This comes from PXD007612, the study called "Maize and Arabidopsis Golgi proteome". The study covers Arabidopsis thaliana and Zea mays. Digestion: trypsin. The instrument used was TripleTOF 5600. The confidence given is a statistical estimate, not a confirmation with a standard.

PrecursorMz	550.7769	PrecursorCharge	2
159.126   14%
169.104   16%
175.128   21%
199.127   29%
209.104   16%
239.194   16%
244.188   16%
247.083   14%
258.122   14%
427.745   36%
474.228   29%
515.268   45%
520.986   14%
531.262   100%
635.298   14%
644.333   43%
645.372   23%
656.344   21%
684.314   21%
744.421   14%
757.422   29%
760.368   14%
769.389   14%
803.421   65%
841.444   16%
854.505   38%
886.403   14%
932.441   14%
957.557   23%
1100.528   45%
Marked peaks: b(2) at 247.08 | y(8)++ at 427.75 | y(4) at 474.23 | y(5) at 531.26 | y(6) at 644.33 | y(7) at 757.42 | y(8) at 854.51
Best hit: DMPLLGPSDR (high, 99%)
Modifications: none
Chemical formula: C46H77N13O16S
Theoretical neutral mass: 1099.5332 Da
Matched intensity: 36%
Cleavages seen: 5 of 9
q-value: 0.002
Precursor neutral mass: 1099.539 Da
Order not shown by the fragments: D1-M2, P7-R10